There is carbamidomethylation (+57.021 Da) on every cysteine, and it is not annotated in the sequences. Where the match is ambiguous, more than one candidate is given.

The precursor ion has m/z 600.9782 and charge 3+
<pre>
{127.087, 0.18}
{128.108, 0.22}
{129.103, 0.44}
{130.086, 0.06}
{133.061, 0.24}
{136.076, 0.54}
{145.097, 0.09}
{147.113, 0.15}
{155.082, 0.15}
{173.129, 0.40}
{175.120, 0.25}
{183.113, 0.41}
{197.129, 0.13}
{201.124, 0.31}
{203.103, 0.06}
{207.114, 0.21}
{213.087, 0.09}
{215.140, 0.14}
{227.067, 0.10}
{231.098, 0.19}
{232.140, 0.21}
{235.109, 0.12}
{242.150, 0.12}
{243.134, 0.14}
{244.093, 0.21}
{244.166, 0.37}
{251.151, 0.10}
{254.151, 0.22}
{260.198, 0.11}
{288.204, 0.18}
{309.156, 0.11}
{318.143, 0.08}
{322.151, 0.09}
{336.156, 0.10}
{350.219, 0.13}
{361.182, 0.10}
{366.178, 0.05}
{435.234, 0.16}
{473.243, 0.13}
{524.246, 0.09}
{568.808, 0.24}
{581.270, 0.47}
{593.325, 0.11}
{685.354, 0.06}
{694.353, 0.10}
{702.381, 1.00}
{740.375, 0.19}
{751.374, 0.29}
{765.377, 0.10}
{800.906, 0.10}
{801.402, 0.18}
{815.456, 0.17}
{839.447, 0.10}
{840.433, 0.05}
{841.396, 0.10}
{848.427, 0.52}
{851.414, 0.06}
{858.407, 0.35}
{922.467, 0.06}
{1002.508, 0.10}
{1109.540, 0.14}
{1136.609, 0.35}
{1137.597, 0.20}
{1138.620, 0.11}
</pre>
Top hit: VTAYTEPSHIPSTELR 0.99
Chemical formula: C79H125N21O27 | Calculated mass: 1799.9054 Da | Mass error: +4.1 ppm | Explained intensity: 43% | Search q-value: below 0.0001 | Source protein: Collagen alpha-1(VII) chain (Col7a1, Q63870) | Position in protein: 949-964 | Species: Mus musculus | Neutral mass: 1799.913 Da | Order not shown by the fragments: V1-T2, Y4-E6, P7-H9, P11-E14
Peak annotations:
* 136.08 = Imm-Y
* 173.13 = a2
* 175.12 = y1
* 183.11 = b2-H2O
* 201.12 = b2
* 244.17 = a3
* 254.15 = b3-H2O
* 288.20 = y2
* 318.14 = int TAY-H2O
* 322.15 = int PSH
* 336.16 = int TAY
* 435.23 = int PSHI
* 568.81 = y10²⁺
* 685.35 = y6-NH3
* 702.38 = y6
* 765.38 = y13²⁺
* 800.91 = y14²⁺
* 801.40 = y14²⁺+i
* 815.46 = y7
* 1136.61 = y10

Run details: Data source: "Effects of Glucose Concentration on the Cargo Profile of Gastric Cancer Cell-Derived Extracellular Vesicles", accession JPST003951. Organism: Mus musculus. The study asks how glucose availability shapes the cargo of extracellular vesicles released by gastric cancer cells. GAN-KP mouse gastric cancer cells were cultured in normal glucose, high glucose or long-term high glucose (a model of chronic diabetes), and EVs from the conditioned media were profiled by proteomics and transcriptomics. Experimental condition: strain: GAN-KP gastric cancer cells; material: extracellular vesicles from conditioned medium. Proteins were cut into peptides with trypsin. Acquired on Q Exactive.